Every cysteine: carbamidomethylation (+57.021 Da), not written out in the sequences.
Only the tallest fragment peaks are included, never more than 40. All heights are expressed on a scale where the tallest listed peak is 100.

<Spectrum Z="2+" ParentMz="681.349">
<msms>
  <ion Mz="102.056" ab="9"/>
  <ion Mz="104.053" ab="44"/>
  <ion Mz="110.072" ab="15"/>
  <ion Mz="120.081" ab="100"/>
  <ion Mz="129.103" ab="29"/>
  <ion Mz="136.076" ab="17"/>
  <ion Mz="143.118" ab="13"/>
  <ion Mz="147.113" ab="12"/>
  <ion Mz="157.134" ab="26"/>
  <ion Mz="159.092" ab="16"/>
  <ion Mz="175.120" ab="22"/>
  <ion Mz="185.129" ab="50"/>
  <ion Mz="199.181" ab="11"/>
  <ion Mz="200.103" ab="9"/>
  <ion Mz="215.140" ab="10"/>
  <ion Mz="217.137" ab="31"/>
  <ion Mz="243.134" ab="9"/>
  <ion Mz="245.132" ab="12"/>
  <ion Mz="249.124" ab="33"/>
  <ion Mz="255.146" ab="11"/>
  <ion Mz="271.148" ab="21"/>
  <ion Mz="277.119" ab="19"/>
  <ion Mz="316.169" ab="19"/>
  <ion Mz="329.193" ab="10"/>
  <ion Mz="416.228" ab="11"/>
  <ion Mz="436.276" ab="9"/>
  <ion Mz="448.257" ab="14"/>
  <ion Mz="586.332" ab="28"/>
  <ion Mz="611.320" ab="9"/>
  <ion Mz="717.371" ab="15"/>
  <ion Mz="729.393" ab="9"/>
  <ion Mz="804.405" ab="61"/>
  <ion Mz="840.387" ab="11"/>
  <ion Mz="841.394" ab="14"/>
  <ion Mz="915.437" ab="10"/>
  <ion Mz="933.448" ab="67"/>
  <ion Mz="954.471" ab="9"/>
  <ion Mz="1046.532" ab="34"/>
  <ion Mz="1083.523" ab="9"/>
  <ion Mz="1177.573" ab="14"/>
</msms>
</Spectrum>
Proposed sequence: LAMLESMGLSGPR
Match confidence: 99%
Competing matches: none in contention
Mods: none; Calculated monoisotopic mass: 1360.6843 Da; Bond coverage: 9 of 12; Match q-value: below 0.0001; Protein match: Ubiquitin carboxyl-terminal hydrolase (NCU05777, Q7S5R6); Location: 659-671; Precursor neutral mass: 1360.683 Da; Order taken from the database: L1-A2, G8-L9, G11-P12
Peak assignments:
- 175.120: y1 +R
- 329.193: y3 +GP
- 416.228: y4 +S
- 586.332: y6 +GL
- 717.371: y7 +M
- 804.405: y8 +S
- 933.448: y9 +E
- 1046.532: y10 +L
- 1177.573: y11 +M
- 185.129: b2 +LA
- 316.169: b3 +M
- 255.146: y2-17
- 915.437: y9-18
- 157.134: a2
- 215.140: internal LE-28
- 217.137: internal ML-28
- 243.134: internal LE
- 245.132: internal ML
- 102.056: immonium E
- 104.053: immonium M

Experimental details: The biological source of the sample is Neurospora crassa. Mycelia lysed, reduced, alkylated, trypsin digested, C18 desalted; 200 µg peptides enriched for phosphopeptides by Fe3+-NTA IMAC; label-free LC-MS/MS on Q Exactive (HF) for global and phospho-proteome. Digest: trypsin.